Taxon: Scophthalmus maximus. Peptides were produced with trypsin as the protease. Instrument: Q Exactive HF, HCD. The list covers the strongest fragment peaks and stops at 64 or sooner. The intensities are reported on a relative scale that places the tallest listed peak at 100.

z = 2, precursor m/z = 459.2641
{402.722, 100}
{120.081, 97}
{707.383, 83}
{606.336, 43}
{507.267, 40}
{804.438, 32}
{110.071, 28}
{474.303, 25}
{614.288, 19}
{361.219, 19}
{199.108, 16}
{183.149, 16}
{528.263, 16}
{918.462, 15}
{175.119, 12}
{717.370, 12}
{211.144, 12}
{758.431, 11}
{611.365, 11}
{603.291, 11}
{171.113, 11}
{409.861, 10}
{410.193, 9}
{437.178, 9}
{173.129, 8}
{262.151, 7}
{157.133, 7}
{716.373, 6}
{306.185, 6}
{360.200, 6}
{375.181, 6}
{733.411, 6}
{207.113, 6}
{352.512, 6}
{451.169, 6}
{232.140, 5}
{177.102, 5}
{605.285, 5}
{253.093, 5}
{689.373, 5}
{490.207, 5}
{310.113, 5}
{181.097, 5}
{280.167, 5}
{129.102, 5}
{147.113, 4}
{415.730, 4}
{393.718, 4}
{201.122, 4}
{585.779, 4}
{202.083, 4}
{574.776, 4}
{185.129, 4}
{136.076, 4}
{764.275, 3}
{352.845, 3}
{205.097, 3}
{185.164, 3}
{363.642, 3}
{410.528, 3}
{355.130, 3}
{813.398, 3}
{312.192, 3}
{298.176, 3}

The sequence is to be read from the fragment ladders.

Given a precursor m/z of 459.2641 and a charge of 2+, the neutral mass equals 916.514 Da.

y ions in order from the C-terminus, measured from water plus a proton (19.018):
y1 175.119: +156.101 = R
y3 360.200: +185.081 = a gap that fits A + N, or G + Q (order open)
y4 507.267: +147.067 = F
y5 606.336: +99.069 = V
y6 707.383: +101.047 = T
y7 804.438: +97.055 = P
From the final y ion to the whole peptide (MH+): 113.08 = L/I

b ladder as read from the N-terminus, with a proton (1.007) as the base:
b2 211.144: +210.137 = a gap that fits L/I + P (order open)
b3 312.192: +101.048 = T

Partial sequence: LPTVF[185.081]R. Each L may be isoleucine.

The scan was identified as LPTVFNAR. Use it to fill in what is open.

- NA: calculated 185.080, observed 185.081
The peptide's calculated mass is 916.513 Da.

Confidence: confident, 99%
Fragment ions:
mz,ion
175.119,y1
360.200,y3
507.267,y4
606.336,y5
707.383,y6
804.438,y7
402.722,y7^2
211.144,b2
312.192,b3
689.373,y6-18
393.718,y7-18^2
183.149,a2
171.113,PT-28 internal
173.129,TV-28 internal
181.097,PT-18 internal
199.108,PT internal
201.122,TV internal
280.167,PTV-18 internal
298.176,PTV internal
120.081,imm F